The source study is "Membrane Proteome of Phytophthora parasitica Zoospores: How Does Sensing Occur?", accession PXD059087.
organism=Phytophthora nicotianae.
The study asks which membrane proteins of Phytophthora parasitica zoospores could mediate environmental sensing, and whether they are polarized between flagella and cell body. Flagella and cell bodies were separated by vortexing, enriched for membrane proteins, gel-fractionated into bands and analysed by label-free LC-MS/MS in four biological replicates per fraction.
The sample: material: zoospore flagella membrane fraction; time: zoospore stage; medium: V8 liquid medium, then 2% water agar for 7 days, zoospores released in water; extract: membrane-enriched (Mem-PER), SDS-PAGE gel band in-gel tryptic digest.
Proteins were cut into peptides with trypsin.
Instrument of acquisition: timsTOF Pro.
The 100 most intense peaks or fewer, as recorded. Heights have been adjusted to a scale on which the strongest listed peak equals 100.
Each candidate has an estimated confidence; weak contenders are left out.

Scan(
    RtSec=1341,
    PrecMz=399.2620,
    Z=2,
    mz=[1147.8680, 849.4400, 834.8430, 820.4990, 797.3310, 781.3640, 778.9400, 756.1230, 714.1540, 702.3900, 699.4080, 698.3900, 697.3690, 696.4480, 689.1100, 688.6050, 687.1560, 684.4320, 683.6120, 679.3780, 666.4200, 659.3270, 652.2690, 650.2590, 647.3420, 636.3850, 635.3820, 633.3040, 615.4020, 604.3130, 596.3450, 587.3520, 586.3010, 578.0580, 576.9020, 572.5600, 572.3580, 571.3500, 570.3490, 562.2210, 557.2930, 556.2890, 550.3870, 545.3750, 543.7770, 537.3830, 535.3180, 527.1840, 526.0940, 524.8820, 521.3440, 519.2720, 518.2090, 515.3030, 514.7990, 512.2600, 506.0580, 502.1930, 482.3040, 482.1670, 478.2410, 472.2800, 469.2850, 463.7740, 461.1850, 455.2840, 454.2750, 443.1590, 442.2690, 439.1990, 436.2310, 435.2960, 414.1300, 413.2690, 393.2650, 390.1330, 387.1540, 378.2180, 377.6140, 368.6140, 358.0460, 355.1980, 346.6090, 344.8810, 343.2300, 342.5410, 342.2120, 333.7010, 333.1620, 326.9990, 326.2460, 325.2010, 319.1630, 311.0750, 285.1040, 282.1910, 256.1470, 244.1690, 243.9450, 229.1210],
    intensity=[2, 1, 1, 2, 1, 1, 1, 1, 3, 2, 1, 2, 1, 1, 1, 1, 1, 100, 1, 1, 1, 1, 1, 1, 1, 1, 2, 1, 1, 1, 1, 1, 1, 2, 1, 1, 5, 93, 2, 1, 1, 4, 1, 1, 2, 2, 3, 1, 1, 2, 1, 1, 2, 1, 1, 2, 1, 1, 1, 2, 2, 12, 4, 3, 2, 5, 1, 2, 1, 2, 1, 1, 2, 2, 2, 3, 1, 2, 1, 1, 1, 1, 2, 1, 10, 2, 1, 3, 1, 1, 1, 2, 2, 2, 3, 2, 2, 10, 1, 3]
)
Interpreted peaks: int VE (229.1210), y2 (244.1690), b3 (326.2460), y3 (343.2300), y4-H2O (454.2750), b4 (455.2840), y4 (472.2800), y5 (571.3500), y5 13C (572.3580), y6-H2O (666.4200), y6 (684.4320)
Peptide call: LLVEVPK
Conf.: near certain
PTMs: none | Formula: C38H68N8O10 | Calculated monoisotopic mass: 796.5058 Da | Intensity explained: 66%